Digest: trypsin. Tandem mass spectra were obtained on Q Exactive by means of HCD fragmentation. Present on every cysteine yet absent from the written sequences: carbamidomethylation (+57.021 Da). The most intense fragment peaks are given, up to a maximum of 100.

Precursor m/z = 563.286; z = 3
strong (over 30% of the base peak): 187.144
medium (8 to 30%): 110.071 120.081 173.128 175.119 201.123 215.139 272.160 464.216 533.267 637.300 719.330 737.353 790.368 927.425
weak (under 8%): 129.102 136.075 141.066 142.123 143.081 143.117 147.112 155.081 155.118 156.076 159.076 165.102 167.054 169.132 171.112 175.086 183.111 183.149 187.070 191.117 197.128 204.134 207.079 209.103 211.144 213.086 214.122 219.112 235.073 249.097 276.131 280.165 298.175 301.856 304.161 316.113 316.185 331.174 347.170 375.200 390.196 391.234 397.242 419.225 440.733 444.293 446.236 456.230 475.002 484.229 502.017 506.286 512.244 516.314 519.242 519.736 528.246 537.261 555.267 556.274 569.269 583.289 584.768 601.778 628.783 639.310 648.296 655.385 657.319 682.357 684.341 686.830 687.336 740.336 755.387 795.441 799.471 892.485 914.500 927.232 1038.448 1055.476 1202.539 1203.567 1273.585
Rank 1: TLTVAFQHAADSAAER 0.99
Modifications: none; Calculated mass: 1686.8325 Da; Share of listed intensity explained: 77%; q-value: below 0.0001
Fragment matches:
* 175.119 = y1
* 304.161 = y2
* 375.200 = y3
* 446.236 = y4
* 533.267 = y5
* 648.296 = y6
* 719.330 = y7
* 790.368 = y8
* 927.425 = y9
* 464.216 = y9++
* 1055.476 = y10
* 528.246 = y10++
* 1202.539 = y11
* 601.778 = y11++
* 1273.585 = y12
* 637.300 = y12++
* 686.830 = y13++
* 737.353 = y14++
* 215.139 = b2
* 316.185 = b3
* 657.319 = b13++
* 1038.448 = y10-NH3
* 519.242 = y10-H2O++
* 519.736 = y10-NH3++
* 628.783 = y12-NH3++
* 197.128 = b2-H2O
* 298.175 = b3-H2O
* 397.242 = b4-H2O
* 440.733 = b8-H2O++
* 684.341 = b14-NH3++
* 187.144 = a2
* 141.066 = internal-SA-H2O
* 143.081 = internal-AA
* 143.117 = internal-VA-CO
* 159.076 = internal-SA
* 171.112 = internal-VA
* 173.128 = internal-TV-CO
* 183.111 = internal-TV-H2O
* 187.070 = internal-AD
* 191.117 = internal-AF-CO
* 201.123 = internal-TV
* 209.103 = internal-HA
* 219.112 = internal-AF
* 272.160 = internal-TVA
* 276.131 = internal-FQ
* 347.170 = internal-AFQ
* 419.225 = internal-TVAF
* 484.229 = internal-AFQH
* 110.071 = imm. H
* 120.081 = imm. F
* 687.336 = y13++ M+1